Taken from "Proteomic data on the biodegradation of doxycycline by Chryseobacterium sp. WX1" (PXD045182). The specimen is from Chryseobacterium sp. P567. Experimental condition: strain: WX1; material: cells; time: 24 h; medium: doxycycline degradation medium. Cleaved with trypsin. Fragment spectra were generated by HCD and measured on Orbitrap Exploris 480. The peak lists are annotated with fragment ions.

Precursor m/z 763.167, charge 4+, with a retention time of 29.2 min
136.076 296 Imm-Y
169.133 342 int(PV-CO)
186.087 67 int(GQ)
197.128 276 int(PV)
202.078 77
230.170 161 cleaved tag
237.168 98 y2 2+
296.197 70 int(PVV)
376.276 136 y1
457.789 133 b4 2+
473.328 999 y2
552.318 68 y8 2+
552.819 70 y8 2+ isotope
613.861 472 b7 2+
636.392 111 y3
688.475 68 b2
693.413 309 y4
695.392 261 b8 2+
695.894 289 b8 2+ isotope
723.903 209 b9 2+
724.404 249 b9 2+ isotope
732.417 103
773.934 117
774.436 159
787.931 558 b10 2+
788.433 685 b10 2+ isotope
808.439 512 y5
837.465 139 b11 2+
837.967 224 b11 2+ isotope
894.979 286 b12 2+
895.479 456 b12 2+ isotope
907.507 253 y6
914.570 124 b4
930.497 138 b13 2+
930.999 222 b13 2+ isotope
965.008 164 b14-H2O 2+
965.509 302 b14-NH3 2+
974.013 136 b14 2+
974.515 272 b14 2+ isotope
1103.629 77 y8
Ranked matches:
1. [TMT6plex]-K[TMT6plex]TPEPSQYGQVDASPVVN[Deamidated]GYPK[TMT6plex] [high]
Monoisotopic mass: 3048.6377 Da | Bond coverage: 16 of 21 | Order taken from the database: K1-T2, P3-E4, P5-Q7, P15-V16